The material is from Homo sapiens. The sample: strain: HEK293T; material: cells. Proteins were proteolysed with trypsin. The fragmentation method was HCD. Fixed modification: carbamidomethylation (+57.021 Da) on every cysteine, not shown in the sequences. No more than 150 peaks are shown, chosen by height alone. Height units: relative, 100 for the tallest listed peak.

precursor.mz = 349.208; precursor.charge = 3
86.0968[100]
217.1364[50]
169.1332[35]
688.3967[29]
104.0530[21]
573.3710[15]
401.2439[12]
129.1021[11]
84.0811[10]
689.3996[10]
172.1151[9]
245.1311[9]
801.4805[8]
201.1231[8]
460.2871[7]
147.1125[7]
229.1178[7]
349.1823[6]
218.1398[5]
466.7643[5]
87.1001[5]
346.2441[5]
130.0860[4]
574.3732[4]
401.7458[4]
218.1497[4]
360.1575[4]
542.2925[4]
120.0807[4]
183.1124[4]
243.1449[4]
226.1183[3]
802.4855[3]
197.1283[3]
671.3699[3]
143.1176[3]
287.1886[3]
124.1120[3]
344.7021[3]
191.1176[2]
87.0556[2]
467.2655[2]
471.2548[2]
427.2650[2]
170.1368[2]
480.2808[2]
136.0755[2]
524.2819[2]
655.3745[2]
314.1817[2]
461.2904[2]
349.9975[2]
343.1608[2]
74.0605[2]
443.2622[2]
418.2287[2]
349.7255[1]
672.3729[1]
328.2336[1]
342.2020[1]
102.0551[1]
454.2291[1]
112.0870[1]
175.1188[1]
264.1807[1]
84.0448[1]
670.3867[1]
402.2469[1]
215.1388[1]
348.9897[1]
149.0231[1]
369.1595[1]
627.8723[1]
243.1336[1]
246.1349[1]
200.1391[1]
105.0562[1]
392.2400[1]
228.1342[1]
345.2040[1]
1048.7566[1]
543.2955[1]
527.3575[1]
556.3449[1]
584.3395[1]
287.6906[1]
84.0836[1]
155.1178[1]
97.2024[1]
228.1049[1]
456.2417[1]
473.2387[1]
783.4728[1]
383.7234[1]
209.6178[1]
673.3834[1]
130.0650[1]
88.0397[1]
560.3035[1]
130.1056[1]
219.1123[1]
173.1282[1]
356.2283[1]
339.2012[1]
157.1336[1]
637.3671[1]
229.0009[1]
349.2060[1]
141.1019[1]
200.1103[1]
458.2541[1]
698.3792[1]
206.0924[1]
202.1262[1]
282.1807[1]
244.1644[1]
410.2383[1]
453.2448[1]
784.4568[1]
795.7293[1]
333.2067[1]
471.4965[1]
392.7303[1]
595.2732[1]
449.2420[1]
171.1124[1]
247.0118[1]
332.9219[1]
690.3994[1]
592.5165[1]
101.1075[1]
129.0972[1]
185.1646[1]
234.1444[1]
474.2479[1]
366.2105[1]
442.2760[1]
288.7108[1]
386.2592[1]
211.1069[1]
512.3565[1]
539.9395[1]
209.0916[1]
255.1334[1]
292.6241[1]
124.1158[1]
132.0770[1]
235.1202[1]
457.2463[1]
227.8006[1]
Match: LMLDLNKAK, 99%
Mods: none
Elemental formula: C46H84N12O13S
Bonds covered: 8 of 8
Protein: Trifunctional enzyme subunit beta, mitochondrial (HADHB, P55084)
Observed mass: 1044.602 Da
Peak assignments:
ion	m/z
y1^2	74.0605
imm K-17	84.0811
imm L/I	86.0968
imm N	87.0556
imm L/I 13C	87.1001
imm D	88.0397
imm K	101.1075
imm M	104.0530
imm M 13C	105.0562
y1-18	129.1021
y1-17	130.0860
y1-18 13C	130.1056
y1	147.1125
y2-18	200.1391
y2-17	201.1231
y2-17 13C	202.1262
a2	217.1364
a2 13C	218.1398
y2	218.1497
internal-LN	228.1342
internal-LD	229.1178
internal-NK	243.1449
b2	245.1311
b2 13C	246.1349
y5^2	287.1886
y5^2 13C	287.6906
internal-NKA	314.1817
y3-18	328.2336
internal-LDL	342.2020
internal-DLN	343.1608
y6^2	344.7021
y6^2 13C	345.2040
y3	346.2441
parent^3	349.2060
internal-LNK	356.2283
internal-MLD	360.1575
y7-18^2	392.2400
y7-17^2	392.7303
y7^2	401.2439
y7^2 13C	401.7458
y7^2 13C2	402.2469
internal-LNKA	427.2650
y4-18	442.2760
y4-17	443.2622
internal-LDLN	456.2417
internal-LDLN 13C	457.2463
y8-17^2	458.2541
y4	460.2871
y4 13C	461.2904
y8^2	466.7643
y8^2 13C	467.2655
internal-DLNK	471.2548
b4	473.2387
y5-17	556.3449
y5	573.3710
y5 13C	574.3732
y6-18	670.3867
y6-17	671.3699
y6-17 13C	672.3729
y6	688.3967
y6 13C	689.3996
y6 13C2	690.3994
y7-18	783.4728
y7-17	784.4568
y7	801.4805
y7 13C	802.4855